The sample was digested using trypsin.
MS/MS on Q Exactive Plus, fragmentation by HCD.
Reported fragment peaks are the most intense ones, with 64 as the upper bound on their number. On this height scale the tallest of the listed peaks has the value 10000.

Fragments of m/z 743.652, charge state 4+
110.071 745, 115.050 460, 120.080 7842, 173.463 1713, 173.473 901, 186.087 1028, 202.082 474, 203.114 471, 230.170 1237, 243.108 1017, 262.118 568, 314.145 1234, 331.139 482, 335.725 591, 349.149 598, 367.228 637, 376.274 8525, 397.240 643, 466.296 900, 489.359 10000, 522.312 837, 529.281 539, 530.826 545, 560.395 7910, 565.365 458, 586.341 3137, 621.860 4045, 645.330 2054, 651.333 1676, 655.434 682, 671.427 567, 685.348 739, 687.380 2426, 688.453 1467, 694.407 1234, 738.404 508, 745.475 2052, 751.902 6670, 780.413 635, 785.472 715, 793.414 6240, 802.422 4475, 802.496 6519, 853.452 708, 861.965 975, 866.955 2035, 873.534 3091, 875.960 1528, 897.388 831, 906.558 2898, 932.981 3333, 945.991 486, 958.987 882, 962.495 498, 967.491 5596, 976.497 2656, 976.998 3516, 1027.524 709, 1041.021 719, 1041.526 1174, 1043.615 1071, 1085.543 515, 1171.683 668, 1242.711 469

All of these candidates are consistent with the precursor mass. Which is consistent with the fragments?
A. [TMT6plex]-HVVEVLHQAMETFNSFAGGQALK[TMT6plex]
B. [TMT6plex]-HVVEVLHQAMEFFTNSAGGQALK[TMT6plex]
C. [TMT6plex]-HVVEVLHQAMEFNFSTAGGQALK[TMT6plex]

Selected: A, [TMT6plex]-HVVEVLHQAMETFNSFAGGQALK[TMT6plex].

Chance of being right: 99%
Annotated peaks:
  376.274 y1 +K[TMT6plex]
  489.359 y2 +L
  560.395 y3 +A
  688.453 y4 +Q
  745.475 y5 +G
  802.496 y6 +G
  873.534 y7 +A
  367.228 b1 +[TMT6plex]-H
  466.296 b2 +V
  565.365 b3 +V
  694.407 b4 +E
  397.240 b5^2+ +V
  906.558 b6 +L
  1043.615 b7 +H
  522.312 b7^2+
  1171.683 b8 +Q
  586.341 b8^2+
  1242.711 b9 +A
  621.860 b9^2+
  687.380 b10^2+ +M
  751.902 b11^2+ +E
  802.422 b12^2+ +T
  875.960 b13^2+ +F
  932.981 b14^2+ +N
  976.497 b15^2+ +S
  651.333 b15^3+
  1085.543 b17^2+ +FA
  671.427 y4-NH3
  785.472 y6-NH3
  793.414 b12-H2O^2+
  866.955 b13-H2O^2+
  967.491 b15-H2O^2+
  1041.021 b16-H2O^2+
  1041.526 b16-NH3^2+
  115.050 internal GG
  186.087 internal GQ
  202.082 internal NS
  243.108 internal GGQ
  262.118 internal FN
  314.145 internal AGGQ
  331.139 internal FNS-H2O
  349.149 internal FNS
  110.071 imm. H
  120.080 imm. F
  230.170 cleaved tag
  976.998 b15^2+ 13C